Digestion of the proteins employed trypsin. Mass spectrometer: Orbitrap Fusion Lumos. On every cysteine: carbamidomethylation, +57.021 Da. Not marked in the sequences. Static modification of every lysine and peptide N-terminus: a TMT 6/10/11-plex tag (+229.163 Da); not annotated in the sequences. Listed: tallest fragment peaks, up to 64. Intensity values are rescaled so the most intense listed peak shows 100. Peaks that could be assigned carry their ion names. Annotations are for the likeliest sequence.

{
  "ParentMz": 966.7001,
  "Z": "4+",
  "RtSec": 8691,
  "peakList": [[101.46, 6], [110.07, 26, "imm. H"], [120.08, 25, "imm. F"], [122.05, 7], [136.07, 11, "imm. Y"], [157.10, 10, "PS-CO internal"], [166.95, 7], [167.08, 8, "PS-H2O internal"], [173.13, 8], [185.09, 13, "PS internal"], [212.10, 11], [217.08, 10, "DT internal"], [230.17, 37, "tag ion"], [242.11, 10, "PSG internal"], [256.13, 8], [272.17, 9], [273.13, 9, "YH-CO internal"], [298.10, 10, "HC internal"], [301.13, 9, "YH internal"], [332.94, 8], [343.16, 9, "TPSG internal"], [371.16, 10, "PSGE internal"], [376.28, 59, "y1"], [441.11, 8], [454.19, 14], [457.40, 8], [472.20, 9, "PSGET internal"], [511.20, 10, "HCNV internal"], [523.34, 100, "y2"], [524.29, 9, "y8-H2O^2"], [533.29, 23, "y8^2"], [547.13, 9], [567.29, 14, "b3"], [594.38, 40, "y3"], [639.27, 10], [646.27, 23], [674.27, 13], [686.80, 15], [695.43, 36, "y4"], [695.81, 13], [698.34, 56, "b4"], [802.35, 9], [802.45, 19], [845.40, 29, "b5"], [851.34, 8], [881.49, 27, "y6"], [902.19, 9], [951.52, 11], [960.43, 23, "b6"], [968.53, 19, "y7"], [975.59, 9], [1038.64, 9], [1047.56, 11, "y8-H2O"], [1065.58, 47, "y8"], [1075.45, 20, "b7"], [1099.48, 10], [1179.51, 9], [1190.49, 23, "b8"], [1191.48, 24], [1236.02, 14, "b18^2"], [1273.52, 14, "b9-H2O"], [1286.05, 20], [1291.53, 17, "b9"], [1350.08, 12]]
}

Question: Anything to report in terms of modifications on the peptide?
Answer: Nope.

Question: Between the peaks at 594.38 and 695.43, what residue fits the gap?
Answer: The peaks are 101.05 apart, matching threonine (T) with residue mass 101.05.

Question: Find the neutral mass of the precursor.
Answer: From (m/z − 1.00728) × 4 we get 3862.771 Da.

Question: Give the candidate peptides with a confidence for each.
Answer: YSSMFDDDTVTEYIYHCNVQTPSGETAFK (confidence 99%)

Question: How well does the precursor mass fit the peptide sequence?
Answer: Calculated m/z 966.7010 implies an error of -0.9 ppm.

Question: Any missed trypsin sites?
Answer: It has none.

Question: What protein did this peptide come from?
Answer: 1-acylglycerol-3-phosphate O-acyltransferase ABHD5 (ABHD5, A0ABI7WDM3), residues 236 to 264.

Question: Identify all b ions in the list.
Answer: b3, b4, b5, b6, b7, b8, b9 and b18.